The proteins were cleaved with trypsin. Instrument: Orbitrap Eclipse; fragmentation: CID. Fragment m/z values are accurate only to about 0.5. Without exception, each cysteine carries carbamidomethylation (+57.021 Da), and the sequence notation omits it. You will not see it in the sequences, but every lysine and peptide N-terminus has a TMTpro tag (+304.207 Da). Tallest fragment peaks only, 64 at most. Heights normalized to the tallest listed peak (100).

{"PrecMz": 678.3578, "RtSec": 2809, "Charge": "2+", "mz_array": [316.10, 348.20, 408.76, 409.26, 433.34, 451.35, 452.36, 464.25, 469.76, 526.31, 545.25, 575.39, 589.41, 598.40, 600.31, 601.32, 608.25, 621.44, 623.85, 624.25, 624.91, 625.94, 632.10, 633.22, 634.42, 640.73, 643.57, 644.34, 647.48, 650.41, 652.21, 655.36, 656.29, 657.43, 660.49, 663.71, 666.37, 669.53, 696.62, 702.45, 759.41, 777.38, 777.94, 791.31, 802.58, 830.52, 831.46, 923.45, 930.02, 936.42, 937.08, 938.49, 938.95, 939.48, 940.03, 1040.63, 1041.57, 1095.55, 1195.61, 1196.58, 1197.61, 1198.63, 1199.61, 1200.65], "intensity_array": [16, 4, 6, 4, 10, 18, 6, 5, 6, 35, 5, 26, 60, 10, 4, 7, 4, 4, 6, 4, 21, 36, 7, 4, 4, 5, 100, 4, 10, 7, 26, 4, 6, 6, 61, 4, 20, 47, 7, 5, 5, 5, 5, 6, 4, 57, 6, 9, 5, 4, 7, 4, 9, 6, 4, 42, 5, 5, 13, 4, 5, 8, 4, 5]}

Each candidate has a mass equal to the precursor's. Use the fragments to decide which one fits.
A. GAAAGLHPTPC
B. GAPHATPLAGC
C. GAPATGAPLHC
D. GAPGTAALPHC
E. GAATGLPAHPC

C, GAPATGAPLHC. Ion types: b and y; matched: 5 for A, 4 for B, 10 for C, 8 for D and 3 for E.

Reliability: 0.98
Annotation: [(316.10, "y2+"), (433.34, "b2+"), (526.31, "y4+"), (589.41, "b10++"), (601.32, "b4+"), (669.53, "prec-H2O++"), (702.45, "b5+"), (759.41, "b6+"), (830.52, "b7+"), (831.46, "b7+ isotope"), (923.45, "y9+"), (1040.63, "b9+"), (1041.57, "b9+ isotope")]